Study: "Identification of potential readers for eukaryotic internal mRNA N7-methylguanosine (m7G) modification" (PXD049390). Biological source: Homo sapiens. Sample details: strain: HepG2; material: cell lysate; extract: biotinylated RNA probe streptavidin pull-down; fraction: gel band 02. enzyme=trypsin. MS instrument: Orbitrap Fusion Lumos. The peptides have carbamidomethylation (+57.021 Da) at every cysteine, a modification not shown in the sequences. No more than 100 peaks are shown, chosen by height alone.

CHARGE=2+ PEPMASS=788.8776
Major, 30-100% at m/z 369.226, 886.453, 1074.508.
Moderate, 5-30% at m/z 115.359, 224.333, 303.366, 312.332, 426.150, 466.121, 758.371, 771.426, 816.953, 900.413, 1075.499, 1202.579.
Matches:
1) SSSLQGMDMASLPPR, very likely, 90%
Theoretical neutral mass: 1575.7385 Da
Mass error: +1.4 ppm
Intensity explained: 59%
Bond coverage: 5 of 14
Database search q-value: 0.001
Species: Homo sapiens
Observed mass: 1575.741 Da
Stretches of unproven order: S1-L4, G6-M7, M9-L12, P13-R15
Fragment matches: 369.23 [y3+], 1074.51 [y10+], 886.45 [y8+], 1202.58 [y11+], 771.43 [y7+]